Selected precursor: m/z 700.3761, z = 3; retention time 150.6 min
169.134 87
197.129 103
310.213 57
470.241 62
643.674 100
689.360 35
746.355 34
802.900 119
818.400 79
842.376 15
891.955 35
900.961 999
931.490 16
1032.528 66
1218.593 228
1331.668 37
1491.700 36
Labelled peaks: 169.134 int(PV-CO) | 197.129 int(PV) | 310.213 int(PVL) | 470.241 int(PVLC(cam)) | 643.674 y17³⁺ | 689.360 y6 | 746.355 y13²⁺ | 802.900 y14²⁺ | 818.400 y7 | 891.955 y16-H2O²⁺ | 900.961 y16²⁺ | 931.490 y8 | 1032.528 y9 | 1218.593 y11 | 1331.668 y12 | 1491.700 y13
Peptide matches:
1. GLKPVLC(cam)IGETLEEREAGK, 0.99
PTMs: carbamidomethylation on C7 | Molecular formula: C90H155N25O30S | Calculated mass: 2098.1092 Da | Precursor error: -1.3 ppm | Intensity explained: 99% | Backbone bonds with an ion: 10 of 18 | Protein: Triosephosphate isomerase (tpiA, Q88DV4) | Location: 120-138 | Organism: Pseudomonas putida | Observed mass: 2098.106 Da

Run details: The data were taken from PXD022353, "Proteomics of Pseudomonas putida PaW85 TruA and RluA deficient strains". Sample source (organism): Pseudomonas putida KT2440. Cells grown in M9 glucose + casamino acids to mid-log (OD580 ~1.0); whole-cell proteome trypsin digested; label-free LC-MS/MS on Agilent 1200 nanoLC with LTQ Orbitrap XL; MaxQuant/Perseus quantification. Sample details: strain: PaW85 (KT2440 isogenic); material: whole cells; genotype: rluA deletion; medium: M9 glucose + casamino acids; time: mid-log phase. The proteins had been digested by trypsin. Recorded on LTQ Orbitrap XL.